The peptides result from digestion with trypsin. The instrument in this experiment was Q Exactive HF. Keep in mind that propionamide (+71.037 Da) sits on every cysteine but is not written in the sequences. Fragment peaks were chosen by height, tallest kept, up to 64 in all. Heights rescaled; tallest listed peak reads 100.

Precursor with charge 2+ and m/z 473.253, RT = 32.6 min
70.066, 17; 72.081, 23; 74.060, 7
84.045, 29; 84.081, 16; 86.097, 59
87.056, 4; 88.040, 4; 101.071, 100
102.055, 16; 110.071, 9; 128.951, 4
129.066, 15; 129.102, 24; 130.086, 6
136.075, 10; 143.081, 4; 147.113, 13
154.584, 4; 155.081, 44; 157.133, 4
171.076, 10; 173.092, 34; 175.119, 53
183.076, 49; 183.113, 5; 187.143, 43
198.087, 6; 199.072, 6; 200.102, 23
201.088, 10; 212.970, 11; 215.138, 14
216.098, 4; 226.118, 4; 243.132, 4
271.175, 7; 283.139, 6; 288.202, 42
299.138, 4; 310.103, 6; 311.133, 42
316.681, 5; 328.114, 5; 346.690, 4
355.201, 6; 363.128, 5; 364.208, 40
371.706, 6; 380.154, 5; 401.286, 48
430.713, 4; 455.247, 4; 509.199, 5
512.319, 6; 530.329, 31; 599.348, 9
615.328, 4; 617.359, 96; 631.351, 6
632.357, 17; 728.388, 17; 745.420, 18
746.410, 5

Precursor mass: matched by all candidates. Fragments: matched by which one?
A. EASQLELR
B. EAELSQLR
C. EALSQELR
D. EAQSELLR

D, peptide EAQSELLR. b and y ion matches: 5 for A, 4 for B, 4 for C and 7 for D.

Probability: 99%
Fragment assignments: [(101.071, "immonium Q"), (617.359, "y5"), (86.097, "immonium L/I"), (175.119, "y1"), (183.076, "b2-H2O"), (401.286, "y3"), (311.133, "b3-H2O"), (288.202, "y2"), (364.208, "y6-H2O^2"), (173.092, "a2"), (530.329, "y4"), (84.045, "immonium E-H2O"), (200.102, "int(AQ)"), (745.420, "y6"), (728.388, "y6-NH3"), (102.055, "a1"), (215.138, "int(EL-CO)"), (201.088, "b2"), (599.348, "y5-H2O"), (271.175, "y2-NH3"), (198.087, "int(QS-H2O)"), (512.319, "y4-H2O"), (216.098, "int(QS)"), (243.132, "int(EL)")]